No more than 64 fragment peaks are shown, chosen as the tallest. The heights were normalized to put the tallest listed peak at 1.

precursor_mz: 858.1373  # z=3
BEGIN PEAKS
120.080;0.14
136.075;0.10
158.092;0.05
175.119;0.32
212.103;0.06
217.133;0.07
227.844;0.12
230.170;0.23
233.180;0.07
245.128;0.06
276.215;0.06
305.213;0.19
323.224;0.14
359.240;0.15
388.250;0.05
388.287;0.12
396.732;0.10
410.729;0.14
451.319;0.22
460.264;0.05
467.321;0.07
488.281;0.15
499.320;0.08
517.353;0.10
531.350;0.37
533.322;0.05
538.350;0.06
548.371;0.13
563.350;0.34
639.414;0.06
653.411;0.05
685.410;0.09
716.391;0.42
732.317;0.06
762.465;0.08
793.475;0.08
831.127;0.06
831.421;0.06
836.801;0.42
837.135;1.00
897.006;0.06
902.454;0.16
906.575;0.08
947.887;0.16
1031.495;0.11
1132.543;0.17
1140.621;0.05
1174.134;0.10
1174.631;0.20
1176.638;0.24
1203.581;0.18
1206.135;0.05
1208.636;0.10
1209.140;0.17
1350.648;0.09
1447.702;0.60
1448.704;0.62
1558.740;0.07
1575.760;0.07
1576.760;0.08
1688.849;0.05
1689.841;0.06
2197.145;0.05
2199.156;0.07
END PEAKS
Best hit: (+304.21)-M(+15.99)K(+304.21)LQPFATEADVEEALR
Estimated confidence: almost certain, 99%
Protein: DNA replication licensing factor MCM5 (MCM5, P33992)
Position in protein: 626-642
Protein's organism: Homo sapiens
Neutral mass: 2571.390 Da
Peak identities: 837.135 = parent-CH4SO^3 iso1, 1448.704 = y13 iso1, 1447.702 = y13, 716.391 = y6, 836.801 = parent-CH4SO^3, 563.350 = b4^2, 175.119 = y1, 305.213 = cleaved tag, 1203.581 = y11, 1132.543 = y10, 902.454 = y8, 359.240 = y3, 488.281 = y4, 120.080 = Imm-F, 1031.495 = y9, 685.410 = b6^2, 1350.648 = y12, 1576.760 = y14 iso1, 499.320 = b3^2, 1558.740 = y14-NH3, 1575.760 = y14, 1689.841 = y15 iso1, 831.421 = y7, 158.092 = y1-NH3, 1688.849 = y15, 2197.145 = b14-NH3

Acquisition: Species of origin: Homo sapiens. Sample conditions: method: TMTpro 18-plex, Orbitrap HCD MS2. Cleavage enzyme: trypsin. Fragmentation used: HCD.